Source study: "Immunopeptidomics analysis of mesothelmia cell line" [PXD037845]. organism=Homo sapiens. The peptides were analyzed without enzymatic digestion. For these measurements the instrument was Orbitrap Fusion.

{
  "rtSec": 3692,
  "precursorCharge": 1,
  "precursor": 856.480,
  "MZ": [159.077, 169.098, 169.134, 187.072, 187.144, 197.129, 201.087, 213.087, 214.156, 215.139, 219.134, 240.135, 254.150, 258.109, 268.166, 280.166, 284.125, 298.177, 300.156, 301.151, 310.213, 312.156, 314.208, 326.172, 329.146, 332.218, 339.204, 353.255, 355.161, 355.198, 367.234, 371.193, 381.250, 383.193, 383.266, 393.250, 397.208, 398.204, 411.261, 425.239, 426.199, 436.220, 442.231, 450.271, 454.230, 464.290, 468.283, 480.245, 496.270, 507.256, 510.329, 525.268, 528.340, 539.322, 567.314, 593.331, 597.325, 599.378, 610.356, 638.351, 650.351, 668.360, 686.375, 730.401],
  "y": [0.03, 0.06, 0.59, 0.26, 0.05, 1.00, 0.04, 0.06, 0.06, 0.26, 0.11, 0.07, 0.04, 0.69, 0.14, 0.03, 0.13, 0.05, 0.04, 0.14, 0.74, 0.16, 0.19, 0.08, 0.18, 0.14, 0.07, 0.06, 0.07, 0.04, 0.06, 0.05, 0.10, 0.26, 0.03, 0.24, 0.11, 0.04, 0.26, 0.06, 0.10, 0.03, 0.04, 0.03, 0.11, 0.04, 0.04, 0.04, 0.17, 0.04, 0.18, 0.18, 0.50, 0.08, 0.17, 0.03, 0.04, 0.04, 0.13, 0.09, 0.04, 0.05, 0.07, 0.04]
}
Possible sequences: {"GEAAPVLTV": "99%"}
Modifications: none; Calculated mass: 855.4702 Da; Share of listed intensity explained: 49%; Backbone bonds with an ion: 6 of 8; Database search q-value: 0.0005; Species: Homo sapiens; Order not fixed by the main ion series: G1-E2, T8-V9
Fragment matches: a2 (159.077), b2 (187.072), y2 (219.134), internal-AAP (240.135), b3 (258.109), internal-APV (268.166), a4 (301.151), internal-PVL (310.213), y3-H2O (314.208), b4 (329.146), y3 (332.218), internal-AAPV (339.204), internal-APVL (381.250), a5 (398.204), internal-PVLT (411.261), b5 (426.199), b6-H2O (507.256), y5-H2O (510.329), b6 (525.268), y5 (528.340), y6 (599.378), a7 (610.356), b7 (638.351)